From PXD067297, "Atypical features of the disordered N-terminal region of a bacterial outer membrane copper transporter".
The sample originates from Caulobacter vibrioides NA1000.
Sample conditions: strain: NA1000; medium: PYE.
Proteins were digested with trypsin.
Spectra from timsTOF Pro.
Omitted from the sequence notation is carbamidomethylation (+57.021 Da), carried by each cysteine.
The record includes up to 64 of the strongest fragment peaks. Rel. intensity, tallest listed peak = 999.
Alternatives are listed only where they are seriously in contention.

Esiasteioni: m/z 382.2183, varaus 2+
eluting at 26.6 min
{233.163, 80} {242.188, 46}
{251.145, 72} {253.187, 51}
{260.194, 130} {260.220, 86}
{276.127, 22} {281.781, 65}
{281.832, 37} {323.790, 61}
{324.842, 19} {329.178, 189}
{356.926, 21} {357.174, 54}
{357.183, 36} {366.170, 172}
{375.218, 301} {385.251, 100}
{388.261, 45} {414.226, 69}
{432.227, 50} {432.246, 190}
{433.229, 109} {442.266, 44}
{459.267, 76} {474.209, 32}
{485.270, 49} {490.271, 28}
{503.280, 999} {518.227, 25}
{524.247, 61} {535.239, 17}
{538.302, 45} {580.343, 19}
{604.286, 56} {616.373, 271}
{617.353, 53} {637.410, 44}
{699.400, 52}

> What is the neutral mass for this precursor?
The m/z less the proton mass (1.00728), all multiplied by 2, is 762.422 Da.

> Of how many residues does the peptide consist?
It contains 7 residues.

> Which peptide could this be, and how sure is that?
FLAGDLK, probability 0.99

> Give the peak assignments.
a2 233.16 | y2-H2O 242.19 | y2 260.19 | int LAGD 357.17 | y3 375.22 | y4 432.25 | y5-H2O 485.27 | y5 503.28 | y6 616.37

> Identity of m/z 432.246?
m/z 432.246 is assigned as y4, that is, the last 4 residues (GDLK), charge 1+.